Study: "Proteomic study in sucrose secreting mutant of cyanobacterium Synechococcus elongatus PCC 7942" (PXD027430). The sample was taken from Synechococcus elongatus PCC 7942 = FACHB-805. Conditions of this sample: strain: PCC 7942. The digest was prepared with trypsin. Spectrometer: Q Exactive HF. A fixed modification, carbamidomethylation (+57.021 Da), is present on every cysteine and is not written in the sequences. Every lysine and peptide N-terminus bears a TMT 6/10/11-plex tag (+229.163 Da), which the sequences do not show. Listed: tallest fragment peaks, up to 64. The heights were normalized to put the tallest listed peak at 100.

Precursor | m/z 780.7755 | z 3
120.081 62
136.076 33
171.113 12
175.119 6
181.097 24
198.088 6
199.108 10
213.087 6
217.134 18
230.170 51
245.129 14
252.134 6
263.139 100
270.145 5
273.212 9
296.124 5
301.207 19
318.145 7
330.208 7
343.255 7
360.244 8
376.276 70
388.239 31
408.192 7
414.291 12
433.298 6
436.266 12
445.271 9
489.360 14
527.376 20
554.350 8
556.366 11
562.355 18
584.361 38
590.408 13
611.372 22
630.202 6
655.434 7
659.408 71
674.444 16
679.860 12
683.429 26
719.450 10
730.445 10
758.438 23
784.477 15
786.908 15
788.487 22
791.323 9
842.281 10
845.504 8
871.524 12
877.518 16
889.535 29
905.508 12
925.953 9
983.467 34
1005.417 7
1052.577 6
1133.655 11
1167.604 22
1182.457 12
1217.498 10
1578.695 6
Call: IALFNTPFYAGASVPWK
Conf.: 0.99
Modified residues: only the fixed ones | Formula: C109[13C]8H172N22[15N]2O26 | Theoretical neutral mass: 2339.3084 Da | Mass error: -1.6 ppm | Bond coverage: 11 of 16 | Neutral mass: 2339.305 Da
Fragment matches:
Imm-F 120.081
Imm-Y 136.076
cleaved tag 230.170
y3^2+ 330.208
b1 343.255
y1 376.276
internal PFY 408.192
b2 414.291
b3 527.376
y2 562.355
y3 659.408
b4 674.444
b5 788.487
y5 845.504
b6-H2O 871.524
b6 889.535
b8 1133.655
Probable co-eluting peptide: GGPLGFFFDPTVSAETIK (3+, m/z 781.10): y2 489.360, b4 554.350, y3 590.408, b5 611.372, y4 719.450, b6 758.438, y6 877.518, b7 905.508, b8 1052.577, b9 1167.604